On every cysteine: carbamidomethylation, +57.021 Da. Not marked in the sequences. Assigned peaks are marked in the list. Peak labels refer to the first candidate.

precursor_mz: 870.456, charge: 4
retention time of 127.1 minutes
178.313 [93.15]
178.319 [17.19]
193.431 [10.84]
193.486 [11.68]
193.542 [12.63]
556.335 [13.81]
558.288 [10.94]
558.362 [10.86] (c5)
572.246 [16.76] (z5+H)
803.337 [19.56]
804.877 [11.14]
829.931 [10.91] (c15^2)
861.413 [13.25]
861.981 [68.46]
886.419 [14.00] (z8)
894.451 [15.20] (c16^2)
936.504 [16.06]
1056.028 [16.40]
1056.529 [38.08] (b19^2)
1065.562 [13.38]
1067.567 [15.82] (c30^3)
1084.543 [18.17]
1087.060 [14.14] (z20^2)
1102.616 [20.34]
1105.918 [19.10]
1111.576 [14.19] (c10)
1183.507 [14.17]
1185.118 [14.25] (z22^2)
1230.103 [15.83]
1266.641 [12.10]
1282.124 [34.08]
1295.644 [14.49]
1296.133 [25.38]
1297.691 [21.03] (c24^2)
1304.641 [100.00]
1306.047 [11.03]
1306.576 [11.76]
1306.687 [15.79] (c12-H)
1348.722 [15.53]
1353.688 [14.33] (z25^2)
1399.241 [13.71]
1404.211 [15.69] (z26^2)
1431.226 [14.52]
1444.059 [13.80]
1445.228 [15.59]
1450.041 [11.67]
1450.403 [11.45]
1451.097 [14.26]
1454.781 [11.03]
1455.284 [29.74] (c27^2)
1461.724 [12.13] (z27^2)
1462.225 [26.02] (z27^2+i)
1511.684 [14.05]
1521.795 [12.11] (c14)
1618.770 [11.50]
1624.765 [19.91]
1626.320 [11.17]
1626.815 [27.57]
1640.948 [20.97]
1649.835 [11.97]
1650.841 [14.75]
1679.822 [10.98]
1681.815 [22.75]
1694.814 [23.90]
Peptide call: LVTVQDTEAHVPDVHEEVLGVVPITTLGPHNY
Confidence: 0.90
Elemental formula: C156H244N40O50; Monoisotopic mass: 3477.7780 Da; Bonds covered: 12 of 31; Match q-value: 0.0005; Protein: Major vault protein (MVP, Q14764); Protein positions: 250-281; Measured neutral mass: 3477.795 Da

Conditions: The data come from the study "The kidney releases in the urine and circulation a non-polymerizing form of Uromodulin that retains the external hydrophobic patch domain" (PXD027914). Origin (species): Homo sapiens. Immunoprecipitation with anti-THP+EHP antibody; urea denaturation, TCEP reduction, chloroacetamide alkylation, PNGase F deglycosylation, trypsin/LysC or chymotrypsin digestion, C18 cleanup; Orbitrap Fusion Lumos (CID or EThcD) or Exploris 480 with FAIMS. Experimental condition: method: Orbitrap Fusion Lumos, chymotrypsin digest, EThcD. Digestion of the proteins employed chymotrypsin. Fragmentation = EThcD.